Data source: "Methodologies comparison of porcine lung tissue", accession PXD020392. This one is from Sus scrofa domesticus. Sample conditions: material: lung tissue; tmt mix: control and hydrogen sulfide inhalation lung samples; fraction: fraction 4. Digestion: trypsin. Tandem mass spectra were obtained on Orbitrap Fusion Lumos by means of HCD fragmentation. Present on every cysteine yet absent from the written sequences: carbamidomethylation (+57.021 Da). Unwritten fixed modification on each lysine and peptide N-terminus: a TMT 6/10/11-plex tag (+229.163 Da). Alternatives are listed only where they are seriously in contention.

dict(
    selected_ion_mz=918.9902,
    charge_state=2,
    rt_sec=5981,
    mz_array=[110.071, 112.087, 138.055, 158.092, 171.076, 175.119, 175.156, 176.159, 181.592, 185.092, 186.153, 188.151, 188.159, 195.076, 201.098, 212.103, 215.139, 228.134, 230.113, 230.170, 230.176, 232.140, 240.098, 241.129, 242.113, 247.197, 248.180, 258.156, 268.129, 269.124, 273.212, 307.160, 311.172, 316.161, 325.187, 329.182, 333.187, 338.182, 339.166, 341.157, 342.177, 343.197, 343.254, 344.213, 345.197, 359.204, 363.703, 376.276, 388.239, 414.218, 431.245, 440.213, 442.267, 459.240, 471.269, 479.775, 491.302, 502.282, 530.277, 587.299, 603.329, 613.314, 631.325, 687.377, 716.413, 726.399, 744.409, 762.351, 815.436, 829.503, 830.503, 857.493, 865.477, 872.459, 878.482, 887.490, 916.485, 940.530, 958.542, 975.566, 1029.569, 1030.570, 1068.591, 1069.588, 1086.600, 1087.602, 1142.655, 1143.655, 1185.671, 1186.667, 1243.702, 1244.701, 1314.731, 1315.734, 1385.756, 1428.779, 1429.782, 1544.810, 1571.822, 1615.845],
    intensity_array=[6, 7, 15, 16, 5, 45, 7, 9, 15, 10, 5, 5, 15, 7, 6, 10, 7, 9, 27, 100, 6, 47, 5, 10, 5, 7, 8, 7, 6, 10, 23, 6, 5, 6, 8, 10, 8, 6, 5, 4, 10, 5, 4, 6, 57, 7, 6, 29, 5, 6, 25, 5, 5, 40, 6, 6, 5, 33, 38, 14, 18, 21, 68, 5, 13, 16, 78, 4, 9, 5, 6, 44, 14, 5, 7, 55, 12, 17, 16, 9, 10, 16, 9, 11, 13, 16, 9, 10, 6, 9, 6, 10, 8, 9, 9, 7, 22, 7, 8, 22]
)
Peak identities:
175.119  y1
345.197  b1
459.240  b2
530.277  b3
631.325  b4
744.409  b5
857.493  b6
958.542  b7
1086.600  b8
1185.671  b9
158.092  y1-NH3
258.156  y2-CH4SO
359.204  y3-CH4SO
687.377  y6-CH4SO
815.436  y7-CH4SO
916.485  y8-CH4SO
1029.569  y9-CH4SO
1142.655  y10-CH4SO
1243.702  y11-CH4SO
1314.731  y12-CH4SO
1428.779  y13-CH4SO
613.314  b4-H2O
726.399  b5-H2O
940.530  b7-H2O
1068.591  b8-H2O
431.245  a2
502.282  a3
603.329  a4
716.413  a5
829.503  a6
311.172  int. TQV-H2O
325.187  int. LTQ-H2O
329.182  int. TQV
343.197  int. LTQ
442.267  int. LTQV
112.087  immonium R-NH3
230.170  intact tag
1069.588  b8-H2O M+1
1087.602  b8 M+1
1143.655  y10-CH4SO M+1
1186.667  b9 M+1
1244.701  y11-CH4SO M+1
1315.734  y12-CH4SO M+1
Best hit: DNATLLTQVQTTM[Oxidation]R
Reliability: 0.99
Chemical formula: C73[13C]4H134N21[15N]O27S; Precursor mass error: +2.4 ppm; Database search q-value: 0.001; Order taken from the database: Q10-M13